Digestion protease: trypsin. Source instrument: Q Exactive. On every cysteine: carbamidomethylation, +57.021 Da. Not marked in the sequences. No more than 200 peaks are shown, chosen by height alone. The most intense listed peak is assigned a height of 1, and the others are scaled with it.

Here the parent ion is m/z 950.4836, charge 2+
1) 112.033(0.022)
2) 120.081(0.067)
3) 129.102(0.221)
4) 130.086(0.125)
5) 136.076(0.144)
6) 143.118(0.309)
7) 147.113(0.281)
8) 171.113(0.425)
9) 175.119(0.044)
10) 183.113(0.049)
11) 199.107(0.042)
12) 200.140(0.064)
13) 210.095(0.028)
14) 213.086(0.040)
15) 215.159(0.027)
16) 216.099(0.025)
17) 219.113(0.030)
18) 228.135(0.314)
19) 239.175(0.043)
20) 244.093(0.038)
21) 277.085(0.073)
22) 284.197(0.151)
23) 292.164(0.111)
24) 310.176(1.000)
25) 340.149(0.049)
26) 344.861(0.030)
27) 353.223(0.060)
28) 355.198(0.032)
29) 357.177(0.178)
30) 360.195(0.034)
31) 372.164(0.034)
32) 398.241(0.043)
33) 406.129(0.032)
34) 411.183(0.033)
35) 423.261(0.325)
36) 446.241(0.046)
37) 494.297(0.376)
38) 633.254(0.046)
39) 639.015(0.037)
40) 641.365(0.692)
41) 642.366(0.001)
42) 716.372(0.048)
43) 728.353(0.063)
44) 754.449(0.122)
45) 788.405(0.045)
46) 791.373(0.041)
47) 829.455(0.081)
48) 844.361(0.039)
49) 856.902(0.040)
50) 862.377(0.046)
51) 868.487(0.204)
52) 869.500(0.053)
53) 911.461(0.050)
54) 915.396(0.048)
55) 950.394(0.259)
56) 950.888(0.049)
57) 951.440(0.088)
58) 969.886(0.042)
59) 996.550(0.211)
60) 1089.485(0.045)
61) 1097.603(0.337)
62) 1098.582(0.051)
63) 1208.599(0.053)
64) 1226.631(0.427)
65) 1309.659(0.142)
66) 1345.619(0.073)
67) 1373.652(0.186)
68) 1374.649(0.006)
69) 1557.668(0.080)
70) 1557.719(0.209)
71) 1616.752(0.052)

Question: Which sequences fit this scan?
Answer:
1. AVLNEM(+15.99)ETQNIFAIYK (confidence 99%)

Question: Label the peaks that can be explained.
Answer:
- y2+, 310.176
- y5+, 641.365
- y10+, 1226.631
- b2+, 171.113
- y4+, 494.297
- y9+, 1097.603
- y3+, 423.261
- internal-LN, 228.135
- a2+, 143.118
- y1+, 147.113
- y1-H2O+, 129.102
- y8+, 996.550
- y7+, 868.487
- internal-LNE, 357.177
- b3+, 284.197
- immonium Y, 136.076
- y1-NH3+, 130.086
- y6+, 754.449
- y2-H2O+, 292.164
- internal-EM(+15.99), 277.085
- immonium F, 120.081
- internal-LN-CO, 200.140
- y13+, 1616.752
- internal-NIFA, 446.241
- b4+, 398.241
- internal-NE, 244.093
- internal-EM(+15.99)E, 406.129
- internal-FA, 219.113
- internal-NE-CO, 216.099
- y5+ iso1, 642.366

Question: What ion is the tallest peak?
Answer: The ion observed at m/z 310.176 is y2+. It represents the last 2 residues (YK), charge 1+.

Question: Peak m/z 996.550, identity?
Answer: The signal at m/z 996.550 is annotated y8+: the last 8 residues (QNIFAIYK), charge 1+.

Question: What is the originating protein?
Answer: Uncharacterized protein, isoform E (CG32921-ORFB, E1JIQ7), residues 167 to 182 (shared; other genes: 1).

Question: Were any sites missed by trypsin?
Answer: No site was missed.